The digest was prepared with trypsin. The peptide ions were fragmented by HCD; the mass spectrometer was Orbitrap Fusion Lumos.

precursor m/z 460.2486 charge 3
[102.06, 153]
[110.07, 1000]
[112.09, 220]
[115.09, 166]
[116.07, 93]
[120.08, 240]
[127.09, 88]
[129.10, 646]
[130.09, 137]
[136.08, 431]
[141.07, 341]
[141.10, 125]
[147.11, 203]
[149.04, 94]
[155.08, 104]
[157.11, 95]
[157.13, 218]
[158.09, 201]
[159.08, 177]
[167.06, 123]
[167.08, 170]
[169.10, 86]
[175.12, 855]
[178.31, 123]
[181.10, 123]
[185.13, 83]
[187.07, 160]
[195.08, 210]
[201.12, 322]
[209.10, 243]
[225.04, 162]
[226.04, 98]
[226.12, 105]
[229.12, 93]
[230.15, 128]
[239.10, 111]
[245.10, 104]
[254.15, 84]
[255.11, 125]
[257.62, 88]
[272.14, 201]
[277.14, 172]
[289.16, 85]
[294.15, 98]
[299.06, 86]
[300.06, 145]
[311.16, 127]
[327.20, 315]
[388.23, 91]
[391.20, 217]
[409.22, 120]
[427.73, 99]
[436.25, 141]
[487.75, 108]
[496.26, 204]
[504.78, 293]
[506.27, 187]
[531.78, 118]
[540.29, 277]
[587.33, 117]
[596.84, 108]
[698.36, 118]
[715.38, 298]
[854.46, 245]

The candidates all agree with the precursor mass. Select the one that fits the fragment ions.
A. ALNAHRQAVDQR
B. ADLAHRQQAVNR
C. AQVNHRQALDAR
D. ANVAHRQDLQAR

Answer: B
Matching the b and y ions to the spectrum gives 2 for A, 11 for B, 2 for C and 1 for D.

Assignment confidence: 99%
Peaks accounted for:
110.07 → H immonium
175.12 → y1+
715.38 → y6+
504.78 → y8++
540.29 → y9++
854.46 → y7-NH3+
112.09 → R-NH3 immonium
496.26 → b9++
158.09 → y1-NH3+
272.14 → y2-NH3+
159.08 → a2+
187.07 → b2+
436.25 → y7++
531.78 → y9-NH3++
698.36 → y6-NH3+
587.33 → y5+
596.84 → y10++
487.75 → b9-NH3++
427.73 → y7-NH3++
157.11 → y1-H2O+
388.23 → y3+
289.16 → y2+